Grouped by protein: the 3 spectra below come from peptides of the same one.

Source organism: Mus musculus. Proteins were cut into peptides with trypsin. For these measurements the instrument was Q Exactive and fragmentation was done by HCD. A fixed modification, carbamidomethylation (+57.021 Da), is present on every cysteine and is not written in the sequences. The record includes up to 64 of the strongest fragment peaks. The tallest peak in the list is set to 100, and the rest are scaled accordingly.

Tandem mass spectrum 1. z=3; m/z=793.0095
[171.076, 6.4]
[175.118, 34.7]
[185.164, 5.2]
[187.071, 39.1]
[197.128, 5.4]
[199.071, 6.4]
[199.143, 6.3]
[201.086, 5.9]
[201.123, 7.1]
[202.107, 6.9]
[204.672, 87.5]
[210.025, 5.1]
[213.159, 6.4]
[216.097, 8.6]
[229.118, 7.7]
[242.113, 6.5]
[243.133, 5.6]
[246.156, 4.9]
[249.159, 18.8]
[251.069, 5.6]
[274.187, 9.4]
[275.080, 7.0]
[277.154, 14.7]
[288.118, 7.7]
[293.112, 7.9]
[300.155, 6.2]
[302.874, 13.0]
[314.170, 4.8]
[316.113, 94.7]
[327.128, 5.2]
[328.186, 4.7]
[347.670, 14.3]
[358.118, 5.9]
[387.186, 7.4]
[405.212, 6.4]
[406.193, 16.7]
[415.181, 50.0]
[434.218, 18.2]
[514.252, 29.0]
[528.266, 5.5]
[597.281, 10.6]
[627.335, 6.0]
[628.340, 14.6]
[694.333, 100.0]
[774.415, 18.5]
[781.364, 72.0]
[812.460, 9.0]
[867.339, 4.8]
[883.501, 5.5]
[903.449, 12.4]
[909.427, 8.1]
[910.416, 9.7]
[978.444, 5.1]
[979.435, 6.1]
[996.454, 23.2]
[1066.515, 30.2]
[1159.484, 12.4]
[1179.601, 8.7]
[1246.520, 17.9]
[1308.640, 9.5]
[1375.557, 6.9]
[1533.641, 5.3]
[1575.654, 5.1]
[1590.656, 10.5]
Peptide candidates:
- DAEVVLCGGTESM[Dioxidation]SQSPYCVR (0.90)
Annotated peaks: 175.118 y1 | 274.187 y2 | 434.218 y3 | 597.281 y4 | 694.333 y5 | 347.670 y5(2+) | 781.364 y6 | 909.427 y7 | 996.454 y8 | 1159.484 y9 | 1246.520 y10 | 1375.557 y11 | 1533.641 y13 | 1590.656 y14 | 187.071 b2 | 316.113 b3 | 415.181 b4 | 514.252 b5 | 627.335 b6 | 978.444 y8-H2O | 979.435 y8-NH3 | 867.339 y15-NH3(2+) | 288.118 a3 | 387.186 a4 | 185.164 internal VL-CO | 199.143 internal VV | 201.086 internal AE | 201.123 internal EV-CO | 213.159 internal VL | 216.097 internal SQ | 229.118 internal EV | 251.069 internal SM[Dioxidation] | 275.080 internal CGG | 300.155 internal AEV | 328.186 internal EVV

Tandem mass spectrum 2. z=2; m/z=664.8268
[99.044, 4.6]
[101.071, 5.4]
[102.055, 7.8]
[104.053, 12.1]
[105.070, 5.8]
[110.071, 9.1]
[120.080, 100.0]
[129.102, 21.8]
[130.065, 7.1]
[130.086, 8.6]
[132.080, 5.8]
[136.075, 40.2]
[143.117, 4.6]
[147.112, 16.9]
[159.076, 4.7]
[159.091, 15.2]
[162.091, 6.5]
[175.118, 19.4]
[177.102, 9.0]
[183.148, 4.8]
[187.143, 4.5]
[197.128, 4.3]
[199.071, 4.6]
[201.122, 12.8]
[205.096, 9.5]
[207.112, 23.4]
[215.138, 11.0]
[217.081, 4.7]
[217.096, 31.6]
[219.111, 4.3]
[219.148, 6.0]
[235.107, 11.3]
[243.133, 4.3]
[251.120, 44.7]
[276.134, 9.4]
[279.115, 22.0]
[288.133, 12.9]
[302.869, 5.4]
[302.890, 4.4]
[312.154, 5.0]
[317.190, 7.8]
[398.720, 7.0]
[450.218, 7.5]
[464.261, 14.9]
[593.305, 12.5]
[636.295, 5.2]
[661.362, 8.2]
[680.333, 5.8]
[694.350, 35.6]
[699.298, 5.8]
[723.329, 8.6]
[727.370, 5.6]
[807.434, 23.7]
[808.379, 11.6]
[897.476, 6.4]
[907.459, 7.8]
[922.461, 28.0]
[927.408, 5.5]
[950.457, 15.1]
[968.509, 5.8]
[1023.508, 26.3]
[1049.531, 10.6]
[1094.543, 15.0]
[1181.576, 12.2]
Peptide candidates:
- FSATDLTEFAAR (0.99)
Annotated peaks: 175.118 y1 | 317.190 y3 | 464.261 y4 | 593.305 y5 | 694.350 y6 | 807.434 y7 | 922.461 y8 | 1023.508 y9 | 1094.543 y10 | 1181.576 y11 | 235.107 b2 | 217.096 b2-H2O | 288.133 b3-H2O | 207.112 a2 | 159.076 internal SA | 187.143 internal LT-CO | 197.128 internal LT-H2O | 199.071 internal TD-H2O | 215.138 internal LT | 217.081 internal TD | 219.111 internal FA | 102.055 imm(E) | 120.080 imm(F)

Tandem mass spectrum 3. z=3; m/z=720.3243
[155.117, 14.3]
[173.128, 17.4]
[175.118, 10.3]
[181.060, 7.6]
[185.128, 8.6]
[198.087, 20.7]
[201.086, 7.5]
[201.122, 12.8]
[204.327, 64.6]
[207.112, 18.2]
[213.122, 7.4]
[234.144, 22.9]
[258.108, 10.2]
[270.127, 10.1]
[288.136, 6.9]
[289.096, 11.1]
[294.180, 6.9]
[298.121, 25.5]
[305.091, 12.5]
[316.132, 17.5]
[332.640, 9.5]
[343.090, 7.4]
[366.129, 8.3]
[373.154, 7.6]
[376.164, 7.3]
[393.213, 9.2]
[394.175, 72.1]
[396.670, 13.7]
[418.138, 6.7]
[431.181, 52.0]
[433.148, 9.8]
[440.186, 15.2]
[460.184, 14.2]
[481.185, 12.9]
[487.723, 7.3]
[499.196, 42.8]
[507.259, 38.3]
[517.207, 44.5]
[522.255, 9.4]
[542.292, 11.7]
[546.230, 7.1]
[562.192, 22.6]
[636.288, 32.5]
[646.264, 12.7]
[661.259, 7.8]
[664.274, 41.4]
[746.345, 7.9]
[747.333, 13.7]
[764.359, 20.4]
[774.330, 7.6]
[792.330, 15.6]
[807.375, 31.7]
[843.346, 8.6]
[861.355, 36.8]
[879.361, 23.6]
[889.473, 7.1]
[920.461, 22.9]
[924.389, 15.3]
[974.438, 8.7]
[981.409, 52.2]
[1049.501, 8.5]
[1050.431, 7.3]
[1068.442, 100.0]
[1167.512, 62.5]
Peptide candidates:
- [Acetyl]-LCGSGFQSIVSGCQEICSK (0.90)
Annotated peaks: 234.144 y2 | 394.175 y3 | 507.259 y4 | 764.359 y6 | 924.389 y7 | 981.409 y8 | 1068.442 y9 | 1167.512 y10 | 316.132 b2 | 373.154 b3 | 460.184 b4 | 517.207 b5 | 664.274 b6 | 792.330 b7 | 879.361 b8 | 376.164 y3-H2O | 746.345 y6-H2O | 747.333 y6-NH3 | 1050.431 y9-H2O | 298.121 b2-H2O | 499.196 b5-H2O | 646.264 b6-H2O | 861.355 b8-H2O | 974.438 b9-H2O | 288.136 a2 | 173.128 internal SI-CO | 201.122 internal SI | 258.108 internal QE | 289.096 internal CQ | 305.091 internal CGS | 418.138 internal CQE | 433.148 internal SGCQ

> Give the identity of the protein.
3-ketoacyl-CoA thiolase, mitochondrial (Acaa2, Q8BWT1).

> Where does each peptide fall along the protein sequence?
FSATDLTEFAAR (27-38), LCGSGFQSIVSGCQEICSK (91-109), DAEVVLCGGTESMSQSPYCVR (110-130).

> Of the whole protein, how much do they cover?
Out of 397 residues, 52; that is 13%.